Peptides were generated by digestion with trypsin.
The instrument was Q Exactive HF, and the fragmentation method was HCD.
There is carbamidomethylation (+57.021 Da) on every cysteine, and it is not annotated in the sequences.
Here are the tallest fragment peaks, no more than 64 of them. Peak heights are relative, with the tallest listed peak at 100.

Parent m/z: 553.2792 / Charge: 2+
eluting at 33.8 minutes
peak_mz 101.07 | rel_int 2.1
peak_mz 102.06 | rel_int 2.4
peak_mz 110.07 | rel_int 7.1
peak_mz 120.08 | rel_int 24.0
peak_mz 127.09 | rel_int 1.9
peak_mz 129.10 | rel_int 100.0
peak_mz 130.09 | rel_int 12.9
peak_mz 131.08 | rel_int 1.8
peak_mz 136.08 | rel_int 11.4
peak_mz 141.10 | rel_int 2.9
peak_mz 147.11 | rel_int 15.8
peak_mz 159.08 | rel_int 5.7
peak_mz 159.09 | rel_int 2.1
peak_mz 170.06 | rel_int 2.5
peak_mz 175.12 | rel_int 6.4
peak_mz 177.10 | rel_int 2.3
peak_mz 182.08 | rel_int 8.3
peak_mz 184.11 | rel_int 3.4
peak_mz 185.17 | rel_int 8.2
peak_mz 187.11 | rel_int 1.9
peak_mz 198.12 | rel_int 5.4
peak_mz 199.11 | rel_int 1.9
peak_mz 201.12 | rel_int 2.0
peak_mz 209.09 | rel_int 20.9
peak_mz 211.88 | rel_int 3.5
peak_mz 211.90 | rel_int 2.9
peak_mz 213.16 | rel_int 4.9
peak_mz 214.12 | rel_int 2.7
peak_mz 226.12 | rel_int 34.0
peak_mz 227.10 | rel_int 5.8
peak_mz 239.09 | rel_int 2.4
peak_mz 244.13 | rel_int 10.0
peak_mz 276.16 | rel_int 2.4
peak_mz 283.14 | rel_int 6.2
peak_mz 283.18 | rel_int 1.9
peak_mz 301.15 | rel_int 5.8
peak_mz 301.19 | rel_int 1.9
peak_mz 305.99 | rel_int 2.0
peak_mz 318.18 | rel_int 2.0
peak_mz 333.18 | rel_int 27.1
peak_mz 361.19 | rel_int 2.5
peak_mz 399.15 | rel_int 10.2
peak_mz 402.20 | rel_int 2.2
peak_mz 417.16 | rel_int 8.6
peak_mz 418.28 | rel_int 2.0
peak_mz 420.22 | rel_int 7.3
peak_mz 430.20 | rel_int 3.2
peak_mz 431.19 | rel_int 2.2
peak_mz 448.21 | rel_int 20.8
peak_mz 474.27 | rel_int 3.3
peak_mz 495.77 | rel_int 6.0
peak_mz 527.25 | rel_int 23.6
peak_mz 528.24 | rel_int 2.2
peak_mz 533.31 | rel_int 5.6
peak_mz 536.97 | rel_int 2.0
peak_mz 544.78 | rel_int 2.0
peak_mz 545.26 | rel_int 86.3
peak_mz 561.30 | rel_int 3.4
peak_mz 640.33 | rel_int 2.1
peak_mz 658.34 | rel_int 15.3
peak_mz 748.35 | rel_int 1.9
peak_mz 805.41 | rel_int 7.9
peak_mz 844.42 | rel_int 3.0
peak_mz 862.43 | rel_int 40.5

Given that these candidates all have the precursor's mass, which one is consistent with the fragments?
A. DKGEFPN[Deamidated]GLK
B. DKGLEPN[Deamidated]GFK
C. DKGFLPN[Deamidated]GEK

C
How many b and y ions match? 6 for A, 7 for B and 11 for C.

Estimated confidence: 99%
Assigned peaks: y(1) at 147.11; y(2) at 276.16; y(3) at 333.18; y(4) at 448.21; y(5) at 545.26; y(7) at 805.41; y(8) at 862.43; y(9)^2+ at 495.77; b(2) at 244.13; b(3) at 301.15; b(5) at 561.30; y(1)-H2O at 129.10; y(1)-NH3 at 130.09; y(5)-H2O at 527.25; y(6)-H2O at 640.33; y(8)-H2O at 844.42; b(2)-H2O at 226.12; b(2)-NH3 at 227.10; b(3)-H2O at 283.14; b(4)-NH3 at 431.19; a(5) at 533.31; internal GFL at 318.18; internal PN[Deamidated]GE at 399.15; Imm-E at 102.06; Imm-F at 120.08